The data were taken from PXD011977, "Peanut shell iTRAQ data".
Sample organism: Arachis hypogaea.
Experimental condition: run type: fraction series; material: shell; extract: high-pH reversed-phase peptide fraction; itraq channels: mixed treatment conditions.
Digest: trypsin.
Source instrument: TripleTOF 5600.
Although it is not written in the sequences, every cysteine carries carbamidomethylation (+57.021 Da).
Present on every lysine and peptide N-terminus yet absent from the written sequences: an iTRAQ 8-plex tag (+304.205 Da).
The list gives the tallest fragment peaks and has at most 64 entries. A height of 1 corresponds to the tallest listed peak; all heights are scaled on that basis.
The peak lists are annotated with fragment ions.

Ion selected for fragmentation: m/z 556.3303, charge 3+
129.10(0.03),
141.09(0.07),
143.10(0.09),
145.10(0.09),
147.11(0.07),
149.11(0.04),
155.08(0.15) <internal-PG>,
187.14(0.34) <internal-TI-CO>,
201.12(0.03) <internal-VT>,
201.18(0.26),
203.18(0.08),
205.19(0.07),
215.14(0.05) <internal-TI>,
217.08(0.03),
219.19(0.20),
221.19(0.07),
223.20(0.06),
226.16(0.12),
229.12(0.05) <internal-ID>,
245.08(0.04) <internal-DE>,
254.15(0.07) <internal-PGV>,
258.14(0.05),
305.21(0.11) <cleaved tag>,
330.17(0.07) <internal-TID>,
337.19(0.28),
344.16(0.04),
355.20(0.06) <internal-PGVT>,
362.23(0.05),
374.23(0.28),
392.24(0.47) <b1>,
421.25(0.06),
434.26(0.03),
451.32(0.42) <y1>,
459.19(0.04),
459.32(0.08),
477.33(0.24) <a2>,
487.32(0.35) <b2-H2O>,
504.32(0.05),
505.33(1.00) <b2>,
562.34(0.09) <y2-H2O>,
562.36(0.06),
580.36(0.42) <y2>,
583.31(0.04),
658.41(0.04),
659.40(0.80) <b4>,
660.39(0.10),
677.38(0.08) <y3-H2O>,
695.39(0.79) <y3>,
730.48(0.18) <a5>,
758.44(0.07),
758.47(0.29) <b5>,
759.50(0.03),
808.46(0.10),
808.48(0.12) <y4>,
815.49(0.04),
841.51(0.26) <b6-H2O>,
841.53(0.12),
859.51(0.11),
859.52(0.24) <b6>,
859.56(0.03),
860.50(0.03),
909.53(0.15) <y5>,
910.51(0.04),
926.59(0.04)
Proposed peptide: SLPGVTIDEK (99%)
Mods: only the fixed ones
Elemental formula: C60[13C]14H127N17[15N]2O23
Monoisotopic mass: 1665.9763 Da
Error: -4.3 ppm
Bonds covered: 8 of 9
Neutral mass: 1665.969 Da
Order taken from the database: P3-G4